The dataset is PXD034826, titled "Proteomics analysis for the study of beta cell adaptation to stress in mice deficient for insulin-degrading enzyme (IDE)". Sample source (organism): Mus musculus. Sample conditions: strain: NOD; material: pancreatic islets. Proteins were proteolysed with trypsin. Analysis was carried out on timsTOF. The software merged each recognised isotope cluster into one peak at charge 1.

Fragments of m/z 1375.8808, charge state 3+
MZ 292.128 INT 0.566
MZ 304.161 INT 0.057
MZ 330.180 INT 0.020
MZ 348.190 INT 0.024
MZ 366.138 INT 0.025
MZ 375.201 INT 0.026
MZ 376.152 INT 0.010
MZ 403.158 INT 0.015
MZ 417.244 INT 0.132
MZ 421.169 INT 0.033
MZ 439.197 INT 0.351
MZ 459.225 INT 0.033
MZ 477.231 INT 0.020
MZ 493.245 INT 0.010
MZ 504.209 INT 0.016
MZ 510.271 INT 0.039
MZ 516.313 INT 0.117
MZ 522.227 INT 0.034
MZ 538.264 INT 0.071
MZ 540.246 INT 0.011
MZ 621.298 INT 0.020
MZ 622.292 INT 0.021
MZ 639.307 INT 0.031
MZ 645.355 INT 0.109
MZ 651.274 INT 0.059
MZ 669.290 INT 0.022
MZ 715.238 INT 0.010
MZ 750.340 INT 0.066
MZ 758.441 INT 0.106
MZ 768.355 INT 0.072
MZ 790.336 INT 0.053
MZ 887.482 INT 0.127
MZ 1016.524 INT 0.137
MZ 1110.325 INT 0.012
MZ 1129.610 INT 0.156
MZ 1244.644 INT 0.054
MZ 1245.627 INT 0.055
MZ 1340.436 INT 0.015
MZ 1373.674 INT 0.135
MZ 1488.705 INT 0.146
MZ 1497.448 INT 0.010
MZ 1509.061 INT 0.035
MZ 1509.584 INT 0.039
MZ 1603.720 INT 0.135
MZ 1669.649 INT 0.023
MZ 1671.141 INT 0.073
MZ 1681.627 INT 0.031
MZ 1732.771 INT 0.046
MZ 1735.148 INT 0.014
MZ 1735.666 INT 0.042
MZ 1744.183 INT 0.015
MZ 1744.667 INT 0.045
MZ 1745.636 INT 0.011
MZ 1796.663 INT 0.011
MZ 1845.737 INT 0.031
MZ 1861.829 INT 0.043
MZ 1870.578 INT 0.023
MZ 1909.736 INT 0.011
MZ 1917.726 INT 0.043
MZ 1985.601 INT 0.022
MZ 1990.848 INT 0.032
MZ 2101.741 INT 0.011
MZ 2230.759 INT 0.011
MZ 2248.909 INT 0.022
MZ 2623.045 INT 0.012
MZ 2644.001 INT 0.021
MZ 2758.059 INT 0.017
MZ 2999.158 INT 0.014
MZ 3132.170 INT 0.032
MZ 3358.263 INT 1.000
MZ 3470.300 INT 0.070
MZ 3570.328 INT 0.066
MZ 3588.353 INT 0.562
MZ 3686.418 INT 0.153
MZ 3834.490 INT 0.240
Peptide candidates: {"YQFVTEPEDEEDEEDEEEEEDDEDLEELEVLER plus a sodium ion in place of a proton (+21.982 Da), site not determined": "90%"}
From protein: Reticulon-4 (Rtn4, Q99P72); Location: 26-58; Measured neutral mass: 4124.621 Da
Assigned peaks:
- 304.161: y2+
- 417.244: y3+
- 516.313: y4+
- 645.355: y5+
- 758.441: y6+
- 887.482: y7+
- 1016.524: y8+
- 1129.610: y9+
- 1244.644: y10+
- 1373.674: y11+
- 1488.705: y12+
- 1603.720: y13+
- 1732.771: y14+
- 1861.829: y15+
- 1990.848: y16+
- 1509.061: y24++
- 3132.170: y25+
- 3358.263: y27+
- 3588.353: y29+
- 3834.490: y31+
- 292.128: b2+
- 439.197: b3+
- 538.264: b4+
- 639.307: b5+
- 768.355: b6+
- 2999.158: y24-H2O+
- 3470.300: y28-NH3+
- 1735.148: y28-H2O++
- 3570.328: y29-H2O+
- 621.298: b5-H2O+
- 622.292: b5-NH3+
- 750.340: b6-H2O+
- 1745.636: b14-NH3+
- 510.271: a4+
- 330.180: internal FVT-H2O
- 348.190: internal FVT
- 375.201: internal QFV
- 477.231: internal FVTE
- 715.238: internal PEDEED